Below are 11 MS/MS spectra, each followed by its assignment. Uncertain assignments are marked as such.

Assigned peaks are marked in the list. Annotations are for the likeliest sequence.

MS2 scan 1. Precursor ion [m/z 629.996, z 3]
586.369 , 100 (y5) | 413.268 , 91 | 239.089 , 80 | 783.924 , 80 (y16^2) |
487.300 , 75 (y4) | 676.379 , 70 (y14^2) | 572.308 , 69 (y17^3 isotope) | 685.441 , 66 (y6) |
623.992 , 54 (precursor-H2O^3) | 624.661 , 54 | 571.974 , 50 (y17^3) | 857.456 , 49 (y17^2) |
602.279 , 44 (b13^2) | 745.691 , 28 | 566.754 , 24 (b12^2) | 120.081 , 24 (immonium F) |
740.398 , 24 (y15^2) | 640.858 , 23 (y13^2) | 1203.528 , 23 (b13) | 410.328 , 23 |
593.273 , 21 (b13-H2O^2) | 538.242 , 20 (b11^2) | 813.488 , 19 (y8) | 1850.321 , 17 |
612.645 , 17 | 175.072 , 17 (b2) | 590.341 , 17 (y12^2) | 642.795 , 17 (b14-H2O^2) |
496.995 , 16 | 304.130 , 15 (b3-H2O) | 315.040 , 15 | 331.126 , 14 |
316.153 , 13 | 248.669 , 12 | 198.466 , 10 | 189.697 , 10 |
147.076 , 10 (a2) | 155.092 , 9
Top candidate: SSFSQATHSAAGAVVSKPR (very strong, 99%)
Protein's organism: Homo sapiens

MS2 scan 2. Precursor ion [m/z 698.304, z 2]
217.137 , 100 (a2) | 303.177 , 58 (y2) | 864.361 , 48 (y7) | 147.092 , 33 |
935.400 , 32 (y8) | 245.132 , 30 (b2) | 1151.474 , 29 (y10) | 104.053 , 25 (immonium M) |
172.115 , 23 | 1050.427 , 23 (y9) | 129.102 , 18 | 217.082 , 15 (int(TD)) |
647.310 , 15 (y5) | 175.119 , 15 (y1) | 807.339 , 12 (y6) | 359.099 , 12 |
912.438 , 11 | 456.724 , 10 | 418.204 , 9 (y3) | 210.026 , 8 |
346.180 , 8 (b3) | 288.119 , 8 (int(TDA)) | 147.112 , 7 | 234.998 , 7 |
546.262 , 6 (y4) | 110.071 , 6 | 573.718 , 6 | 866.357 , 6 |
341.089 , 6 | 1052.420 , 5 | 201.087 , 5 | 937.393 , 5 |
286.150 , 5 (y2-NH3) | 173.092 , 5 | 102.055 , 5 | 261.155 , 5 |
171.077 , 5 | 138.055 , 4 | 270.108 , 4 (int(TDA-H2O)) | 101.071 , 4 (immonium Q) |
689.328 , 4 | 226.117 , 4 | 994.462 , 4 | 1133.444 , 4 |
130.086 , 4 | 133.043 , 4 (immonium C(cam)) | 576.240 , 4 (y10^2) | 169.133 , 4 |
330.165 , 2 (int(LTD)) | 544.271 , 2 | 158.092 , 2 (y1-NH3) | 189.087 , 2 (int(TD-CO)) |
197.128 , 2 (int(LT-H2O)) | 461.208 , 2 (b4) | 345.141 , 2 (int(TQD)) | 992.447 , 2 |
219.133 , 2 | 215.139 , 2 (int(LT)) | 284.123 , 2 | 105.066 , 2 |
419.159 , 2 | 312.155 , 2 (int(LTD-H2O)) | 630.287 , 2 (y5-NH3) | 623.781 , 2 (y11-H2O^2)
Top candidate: MLTDAGC(cam)TQDQR (very strong, 99%)
Protein's organism: Homo sapiens

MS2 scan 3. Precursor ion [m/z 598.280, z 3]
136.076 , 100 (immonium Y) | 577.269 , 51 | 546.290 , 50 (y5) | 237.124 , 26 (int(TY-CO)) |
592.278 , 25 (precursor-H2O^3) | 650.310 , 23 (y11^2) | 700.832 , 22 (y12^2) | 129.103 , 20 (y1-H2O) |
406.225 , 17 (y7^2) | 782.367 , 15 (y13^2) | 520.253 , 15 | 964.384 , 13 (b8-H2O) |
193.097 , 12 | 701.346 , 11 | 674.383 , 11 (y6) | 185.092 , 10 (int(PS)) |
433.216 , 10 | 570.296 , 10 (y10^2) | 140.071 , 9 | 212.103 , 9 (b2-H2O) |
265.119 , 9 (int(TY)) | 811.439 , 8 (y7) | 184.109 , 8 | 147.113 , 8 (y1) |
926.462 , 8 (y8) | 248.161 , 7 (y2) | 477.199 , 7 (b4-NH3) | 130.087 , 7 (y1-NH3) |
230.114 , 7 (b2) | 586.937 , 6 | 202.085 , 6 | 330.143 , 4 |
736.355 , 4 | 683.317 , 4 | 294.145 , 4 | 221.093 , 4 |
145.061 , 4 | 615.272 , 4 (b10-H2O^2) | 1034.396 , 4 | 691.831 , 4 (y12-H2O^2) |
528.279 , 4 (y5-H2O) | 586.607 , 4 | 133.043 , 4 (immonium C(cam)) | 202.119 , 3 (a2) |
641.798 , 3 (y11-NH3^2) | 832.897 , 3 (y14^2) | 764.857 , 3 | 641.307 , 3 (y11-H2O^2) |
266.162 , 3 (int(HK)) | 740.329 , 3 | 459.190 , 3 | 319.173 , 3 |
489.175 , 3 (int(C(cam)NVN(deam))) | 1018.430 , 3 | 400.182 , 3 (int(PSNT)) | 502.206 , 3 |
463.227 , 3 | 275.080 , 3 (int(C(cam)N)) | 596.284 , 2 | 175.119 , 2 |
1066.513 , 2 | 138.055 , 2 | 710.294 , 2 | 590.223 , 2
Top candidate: QTYTC(cam)NVN(deam)HKPSNTK (strong, 95%)
Protein's organism: Homo sapiens

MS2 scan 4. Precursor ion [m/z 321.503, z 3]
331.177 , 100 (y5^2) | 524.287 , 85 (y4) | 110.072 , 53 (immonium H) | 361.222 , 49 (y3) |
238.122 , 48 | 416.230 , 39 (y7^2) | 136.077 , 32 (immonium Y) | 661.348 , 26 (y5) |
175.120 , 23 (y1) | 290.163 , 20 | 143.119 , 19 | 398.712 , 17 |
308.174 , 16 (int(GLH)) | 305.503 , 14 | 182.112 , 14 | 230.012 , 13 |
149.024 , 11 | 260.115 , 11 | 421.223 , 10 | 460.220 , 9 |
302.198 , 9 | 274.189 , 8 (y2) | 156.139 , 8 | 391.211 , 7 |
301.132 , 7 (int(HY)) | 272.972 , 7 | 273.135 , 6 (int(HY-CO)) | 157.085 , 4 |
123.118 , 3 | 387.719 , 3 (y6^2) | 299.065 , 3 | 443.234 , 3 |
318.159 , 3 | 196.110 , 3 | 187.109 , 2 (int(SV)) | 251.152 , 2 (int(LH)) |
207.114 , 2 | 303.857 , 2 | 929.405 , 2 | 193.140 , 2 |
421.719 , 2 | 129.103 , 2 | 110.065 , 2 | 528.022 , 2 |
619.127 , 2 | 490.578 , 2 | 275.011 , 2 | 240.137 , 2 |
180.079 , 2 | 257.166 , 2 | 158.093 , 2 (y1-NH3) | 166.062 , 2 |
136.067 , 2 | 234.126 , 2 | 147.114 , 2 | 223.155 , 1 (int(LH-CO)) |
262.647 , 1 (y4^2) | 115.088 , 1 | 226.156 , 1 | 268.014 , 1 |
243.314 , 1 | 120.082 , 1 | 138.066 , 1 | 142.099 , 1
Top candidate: MGLHYSVR (very strong, 99%)
Protein's organism: Homo sapiens

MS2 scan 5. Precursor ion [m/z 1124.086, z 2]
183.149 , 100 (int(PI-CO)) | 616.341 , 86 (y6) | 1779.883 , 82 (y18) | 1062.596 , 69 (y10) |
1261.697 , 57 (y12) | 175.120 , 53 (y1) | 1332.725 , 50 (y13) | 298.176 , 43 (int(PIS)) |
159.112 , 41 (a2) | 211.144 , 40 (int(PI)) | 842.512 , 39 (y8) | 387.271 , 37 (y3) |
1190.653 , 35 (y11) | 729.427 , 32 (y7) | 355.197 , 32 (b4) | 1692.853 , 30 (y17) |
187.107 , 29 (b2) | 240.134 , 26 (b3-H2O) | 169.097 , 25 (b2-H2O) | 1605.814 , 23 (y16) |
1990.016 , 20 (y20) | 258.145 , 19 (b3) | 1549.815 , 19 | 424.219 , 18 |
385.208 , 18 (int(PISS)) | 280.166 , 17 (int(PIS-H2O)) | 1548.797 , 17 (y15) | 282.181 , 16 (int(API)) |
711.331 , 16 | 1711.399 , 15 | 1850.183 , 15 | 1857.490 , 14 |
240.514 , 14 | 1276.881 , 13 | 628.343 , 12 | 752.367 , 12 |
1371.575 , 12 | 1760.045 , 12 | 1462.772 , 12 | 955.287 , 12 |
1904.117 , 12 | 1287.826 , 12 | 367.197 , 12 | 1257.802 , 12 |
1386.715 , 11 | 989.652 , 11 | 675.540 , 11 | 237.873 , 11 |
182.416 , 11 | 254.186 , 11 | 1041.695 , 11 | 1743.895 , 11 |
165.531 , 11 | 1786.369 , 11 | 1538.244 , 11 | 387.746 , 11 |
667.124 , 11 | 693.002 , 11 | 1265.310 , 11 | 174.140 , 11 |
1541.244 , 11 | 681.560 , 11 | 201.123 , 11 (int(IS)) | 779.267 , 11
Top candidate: SVAPISSGSEAAQGYLIGGDVLR (very strong, 99%)
Protein's organism: Homo sapiens

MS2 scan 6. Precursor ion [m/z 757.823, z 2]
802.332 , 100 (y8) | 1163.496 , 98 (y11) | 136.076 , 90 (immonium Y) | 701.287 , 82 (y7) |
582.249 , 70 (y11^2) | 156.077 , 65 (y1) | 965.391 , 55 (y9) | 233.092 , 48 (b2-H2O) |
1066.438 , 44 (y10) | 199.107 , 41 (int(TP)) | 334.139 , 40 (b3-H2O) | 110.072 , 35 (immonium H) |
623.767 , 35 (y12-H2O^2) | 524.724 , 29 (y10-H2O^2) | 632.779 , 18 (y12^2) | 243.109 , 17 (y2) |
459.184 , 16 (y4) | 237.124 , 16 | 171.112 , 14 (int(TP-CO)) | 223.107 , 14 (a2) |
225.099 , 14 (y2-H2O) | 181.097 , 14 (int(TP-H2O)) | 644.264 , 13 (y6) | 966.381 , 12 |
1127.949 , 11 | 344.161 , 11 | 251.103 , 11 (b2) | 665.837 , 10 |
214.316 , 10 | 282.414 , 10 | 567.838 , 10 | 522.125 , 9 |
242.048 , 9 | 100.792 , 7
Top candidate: YSTPTYTGGQSESH (very strong, 99%)
Protein's organism: Homo sapiens

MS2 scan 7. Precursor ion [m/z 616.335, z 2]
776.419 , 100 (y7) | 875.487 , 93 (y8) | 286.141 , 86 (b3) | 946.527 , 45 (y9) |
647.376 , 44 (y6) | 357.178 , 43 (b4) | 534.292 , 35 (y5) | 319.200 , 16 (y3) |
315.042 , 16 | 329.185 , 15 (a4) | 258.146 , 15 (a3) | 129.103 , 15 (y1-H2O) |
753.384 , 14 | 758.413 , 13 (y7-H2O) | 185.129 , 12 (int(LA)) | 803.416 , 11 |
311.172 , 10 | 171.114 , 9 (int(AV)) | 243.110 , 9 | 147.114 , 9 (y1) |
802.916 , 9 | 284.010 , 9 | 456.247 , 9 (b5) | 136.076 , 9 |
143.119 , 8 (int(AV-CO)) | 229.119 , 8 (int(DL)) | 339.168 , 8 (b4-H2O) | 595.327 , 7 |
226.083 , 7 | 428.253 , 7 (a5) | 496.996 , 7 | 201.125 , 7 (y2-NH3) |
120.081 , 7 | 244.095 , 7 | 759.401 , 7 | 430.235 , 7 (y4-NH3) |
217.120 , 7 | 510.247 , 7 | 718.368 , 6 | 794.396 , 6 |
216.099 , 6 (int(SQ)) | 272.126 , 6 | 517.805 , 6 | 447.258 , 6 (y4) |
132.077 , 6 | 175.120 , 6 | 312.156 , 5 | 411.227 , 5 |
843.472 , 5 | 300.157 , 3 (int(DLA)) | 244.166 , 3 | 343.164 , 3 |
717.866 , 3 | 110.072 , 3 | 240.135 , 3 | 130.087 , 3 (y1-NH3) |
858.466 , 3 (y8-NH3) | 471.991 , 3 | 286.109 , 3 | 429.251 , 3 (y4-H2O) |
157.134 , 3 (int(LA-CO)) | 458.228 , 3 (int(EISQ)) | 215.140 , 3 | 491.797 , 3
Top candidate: GDLAVEISQTAK (very strong, 99%)
Protein's organism: Homo sapiens

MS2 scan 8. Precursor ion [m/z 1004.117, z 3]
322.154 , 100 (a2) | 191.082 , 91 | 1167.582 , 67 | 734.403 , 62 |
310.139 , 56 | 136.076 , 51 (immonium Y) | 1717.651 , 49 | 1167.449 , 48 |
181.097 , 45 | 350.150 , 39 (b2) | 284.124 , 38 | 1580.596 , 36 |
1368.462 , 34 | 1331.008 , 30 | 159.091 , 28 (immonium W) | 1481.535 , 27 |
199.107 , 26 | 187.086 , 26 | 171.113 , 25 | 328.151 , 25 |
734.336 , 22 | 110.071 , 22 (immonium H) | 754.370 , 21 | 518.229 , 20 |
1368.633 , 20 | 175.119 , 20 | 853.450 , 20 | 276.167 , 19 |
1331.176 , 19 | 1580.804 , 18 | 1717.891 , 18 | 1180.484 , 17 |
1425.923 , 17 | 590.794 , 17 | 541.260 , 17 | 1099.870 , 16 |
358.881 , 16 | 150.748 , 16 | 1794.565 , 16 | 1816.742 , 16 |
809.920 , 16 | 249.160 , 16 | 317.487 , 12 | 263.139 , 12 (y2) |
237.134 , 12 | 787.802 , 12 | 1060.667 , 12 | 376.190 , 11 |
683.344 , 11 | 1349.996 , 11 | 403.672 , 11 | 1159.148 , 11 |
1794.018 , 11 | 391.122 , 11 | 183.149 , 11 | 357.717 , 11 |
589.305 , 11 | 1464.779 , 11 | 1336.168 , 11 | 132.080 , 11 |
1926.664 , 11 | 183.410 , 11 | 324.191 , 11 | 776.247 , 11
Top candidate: YWPTEPGEYAVHVIC(cam)DDEDIRDSPF (weak, 60%)

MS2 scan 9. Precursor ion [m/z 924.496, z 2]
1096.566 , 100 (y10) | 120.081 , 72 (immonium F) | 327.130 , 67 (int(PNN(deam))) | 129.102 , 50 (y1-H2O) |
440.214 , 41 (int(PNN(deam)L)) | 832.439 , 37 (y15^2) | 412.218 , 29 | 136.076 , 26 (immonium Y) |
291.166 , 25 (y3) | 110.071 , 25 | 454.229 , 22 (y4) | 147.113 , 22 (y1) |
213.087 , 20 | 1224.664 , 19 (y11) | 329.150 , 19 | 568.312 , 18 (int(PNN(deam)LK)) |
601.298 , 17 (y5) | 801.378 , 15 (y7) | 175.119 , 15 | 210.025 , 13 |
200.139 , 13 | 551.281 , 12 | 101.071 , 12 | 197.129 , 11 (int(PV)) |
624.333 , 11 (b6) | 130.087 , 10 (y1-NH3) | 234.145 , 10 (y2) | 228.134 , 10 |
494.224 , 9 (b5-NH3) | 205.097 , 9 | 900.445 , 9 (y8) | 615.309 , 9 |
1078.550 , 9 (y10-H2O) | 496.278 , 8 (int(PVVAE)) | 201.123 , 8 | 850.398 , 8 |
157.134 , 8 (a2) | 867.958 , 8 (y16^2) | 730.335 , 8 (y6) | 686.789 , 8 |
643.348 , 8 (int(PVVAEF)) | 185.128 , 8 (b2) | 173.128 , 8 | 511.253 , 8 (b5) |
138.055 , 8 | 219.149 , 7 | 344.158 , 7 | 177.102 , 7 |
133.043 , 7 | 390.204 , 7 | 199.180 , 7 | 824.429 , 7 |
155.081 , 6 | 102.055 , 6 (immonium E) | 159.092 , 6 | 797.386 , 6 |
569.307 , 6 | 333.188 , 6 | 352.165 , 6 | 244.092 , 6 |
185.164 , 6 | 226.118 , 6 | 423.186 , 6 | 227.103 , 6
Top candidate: LAPNN(deam)LKPVVAEFYGSK (weak, 60%); LAPN(deam)NLKPVVAEFYGSK (very weak, 35%)
Protein's organism: Homo sapiens

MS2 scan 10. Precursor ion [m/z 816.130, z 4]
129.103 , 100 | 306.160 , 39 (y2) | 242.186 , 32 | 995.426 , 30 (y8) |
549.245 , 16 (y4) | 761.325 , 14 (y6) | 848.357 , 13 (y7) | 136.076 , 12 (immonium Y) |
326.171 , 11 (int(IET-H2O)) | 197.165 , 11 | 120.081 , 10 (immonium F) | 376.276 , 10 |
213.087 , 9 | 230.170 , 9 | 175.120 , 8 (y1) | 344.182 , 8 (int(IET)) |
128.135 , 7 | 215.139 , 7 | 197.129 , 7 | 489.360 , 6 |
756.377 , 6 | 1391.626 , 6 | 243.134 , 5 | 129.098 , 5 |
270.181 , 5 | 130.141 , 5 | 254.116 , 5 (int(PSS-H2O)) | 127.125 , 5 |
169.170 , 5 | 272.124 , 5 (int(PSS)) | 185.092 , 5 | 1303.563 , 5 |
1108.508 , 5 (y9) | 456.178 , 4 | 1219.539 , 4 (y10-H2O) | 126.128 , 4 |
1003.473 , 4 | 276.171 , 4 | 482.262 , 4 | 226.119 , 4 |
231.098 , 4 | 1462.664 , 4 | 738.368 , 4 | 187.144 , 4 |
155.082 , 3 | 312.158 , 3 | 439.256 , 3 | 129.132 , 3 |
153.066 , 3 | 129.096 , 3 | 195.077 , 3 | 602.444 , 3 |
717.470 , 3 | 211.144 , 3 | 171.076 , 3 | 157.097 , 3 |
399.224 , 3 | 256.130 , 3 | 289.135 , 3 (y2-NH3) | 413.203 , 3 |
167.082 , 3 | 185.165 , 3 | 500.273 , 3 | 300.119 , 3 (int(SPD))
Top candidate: RVIETLLM(ox)DTPSSYEAAMELFSPDQDMR (weak, 60%); RVIETLLMDTPSSYEAAM(ox)ELFSPDQDMR (very weak, 25%)
Protein's organism: Homo sapiens

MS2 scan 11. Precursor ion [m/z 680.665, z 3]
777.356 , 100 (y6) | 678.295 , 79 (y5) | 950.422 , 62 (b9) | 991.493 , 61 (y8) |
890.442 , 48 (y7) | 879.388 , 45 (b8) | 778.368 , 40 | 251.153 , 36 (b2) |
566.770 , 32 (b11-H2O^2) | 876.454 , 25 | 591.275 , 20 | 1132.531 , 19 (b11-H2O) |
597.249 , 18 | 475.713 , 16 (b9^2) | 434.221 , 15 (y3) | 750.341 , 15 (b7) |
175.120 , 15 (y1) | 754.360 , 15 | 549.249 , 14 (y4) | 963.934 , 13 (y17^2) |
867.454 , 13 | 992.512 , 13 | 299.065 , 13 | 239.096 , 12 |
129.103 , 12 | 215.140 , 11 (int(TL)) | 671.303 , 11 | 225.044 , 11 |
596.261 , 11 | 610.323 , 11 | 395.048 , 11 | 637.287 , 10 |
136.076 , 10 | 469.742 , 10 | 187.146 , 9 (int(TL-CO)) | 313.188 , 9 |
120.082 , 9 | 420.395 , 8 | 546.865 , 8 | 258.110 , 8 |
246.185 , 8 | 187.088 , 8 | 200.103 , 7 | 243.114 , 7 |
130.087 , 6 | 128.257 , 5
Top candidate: LHPESGEEAVTLVEDMQR (very strong, 99%)
Protein's organism: Homo sapiens

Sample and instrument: The material is from Homo sapiens. Dissociation method: HCD.